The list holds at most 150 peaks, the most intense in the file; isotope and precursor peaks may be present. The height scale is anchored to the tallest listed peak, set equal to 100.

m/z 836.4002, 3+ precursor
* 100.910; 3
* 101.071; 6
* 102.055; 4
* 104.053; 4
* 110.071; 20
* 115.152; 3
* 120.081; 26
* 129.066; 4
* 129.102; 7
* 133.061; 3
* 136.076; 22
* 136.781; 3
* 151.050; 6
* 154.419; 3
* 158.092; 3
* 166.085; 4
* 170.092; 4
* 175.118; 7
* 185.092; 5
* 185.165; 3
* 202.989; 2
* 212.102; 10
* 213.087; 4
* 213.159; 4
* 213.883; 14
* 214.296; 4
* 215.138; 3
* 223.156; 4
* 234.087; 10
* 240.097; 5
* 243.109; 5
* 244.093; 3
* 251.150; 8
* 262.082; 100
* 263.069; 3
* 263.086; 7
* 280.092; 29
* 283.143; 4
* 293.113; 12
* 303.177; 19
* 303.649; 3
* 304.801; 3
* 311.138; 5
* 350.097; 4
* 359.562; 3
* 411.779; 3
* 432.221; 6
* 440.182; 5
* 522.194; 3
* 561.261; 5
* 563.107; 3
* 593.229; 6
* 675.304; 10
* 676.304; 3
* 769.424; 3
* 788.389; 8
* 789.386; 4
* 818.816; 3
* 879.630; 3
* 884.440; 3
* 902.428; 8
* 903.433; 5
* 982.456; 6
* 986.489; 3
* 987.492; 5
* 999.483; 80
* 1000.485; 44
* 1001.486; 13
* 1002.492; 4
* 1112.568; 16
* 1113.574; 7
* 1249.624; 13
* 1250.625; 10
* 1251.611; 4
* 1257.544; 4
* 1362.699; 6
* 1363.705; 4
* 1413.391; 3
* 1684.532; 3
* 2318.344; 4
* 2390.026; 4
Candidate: EQQNAFYEILHLPNLNEEQR with a sodium ion in place of a proton (+21.982 Da) (unlocalised) - 0.90
Precursor neutral mass: 2506.179 Da
Peaks accounted for:
101.071 Q immonium
102.055 E immonium
110.071 H immonium
120.081 F immonium
136.076 Y immonium
158.092 y1-NH3
175.118 y1
212.102 internal PN
223.156 internal LH-CO
243.109 internal QN
244.093 internal NE
251.150 internal LH
262.082 b2-H2O
263.086 b2-H2O isotope
280.092 b2
283.143 internal FY-CO
293.113 internal YE
303.177 y2
311.138 internal FY
432.221 y3
440.182 internal FYE
522.194 b4
561.261 y4
593.229 b5
675.304 y5
676.304 y5 isotope
788.389 y6
789.386 y6 isotope
902.428 y7
903.433 y7 isotope
982.456 y8-NH3
999.483 y8
1000.485 y8 isotope
1001.486 y8 2nd isotope
1002.492 y8 3rd isotope
1112.568 y9
1113.574 y9 isotope
1249.624 y10
1250.625 y10 isotope
1362.699 y11
1363.705 y11 isotope

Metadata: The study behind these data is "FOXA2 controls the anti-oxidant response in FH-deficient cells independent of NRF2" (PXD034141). Sample source (organism): Mus musculus. Conditions of this sample: strain: Fh1-/- clone 1 cell line; material: cells; genotype: Fh1 knockout; treatment: normal IgG pull-down; time: 48 hours culture; extract: RIME immunoprecipitation, on-bead tryptic digest. Digestion was done with trypsin. For these measurements the instrument was Q Exactive HF and fragmentation was done by HCD.